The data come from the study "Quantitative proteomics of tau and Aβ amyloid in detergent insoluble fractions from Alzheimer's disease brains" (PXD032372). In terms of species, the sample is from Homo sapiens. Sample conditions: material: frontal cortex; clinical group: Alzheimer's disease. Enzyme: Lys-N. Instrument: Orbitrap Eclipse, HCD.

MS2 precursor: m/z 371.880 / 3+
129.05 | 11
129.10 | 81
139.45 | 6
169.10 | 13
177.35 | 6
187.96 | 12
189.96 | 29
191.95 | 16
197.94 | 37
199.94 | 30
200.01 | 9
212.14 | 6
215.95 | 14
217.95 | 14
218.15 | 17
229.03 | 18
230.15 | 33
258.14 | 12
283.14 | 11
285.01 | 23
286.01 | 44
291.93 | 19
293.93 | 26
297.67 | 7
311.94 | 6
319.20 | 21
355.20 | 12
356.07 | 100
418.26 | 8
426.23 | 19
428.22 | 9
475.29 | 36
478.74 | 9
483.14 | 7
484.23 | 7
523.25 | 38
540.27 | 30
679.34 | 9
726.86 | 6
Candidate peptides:
- KEPANVGVTKA: 0.99
PTMs: none
Calculated monoisotopic mass: 1112.6190 Da
Matched intensity: 32%
Source protein: Tubulin polymerization-promoting protein family member 3 (TPPP3, Q9BW30)
Taxon: Homo sapiens
Neutral mass: 1112.618 Da
Order not shown by the fragments: K1-E2, K10-A11
Matched peaks:
* 169.10 = b3-H2O²⁺
* 218.15 = y2
* 230.15 = a2
* 258.14 = b2
* 283.14 = int PAN
* 319.20 = y3
* 355.20 = b3
* 418.26 = y4
* 426.23 = b4
* 475.29 = y5
* 523.25 = b5-NH3
* 540.27 = b5
* 679.34 = b7-NH3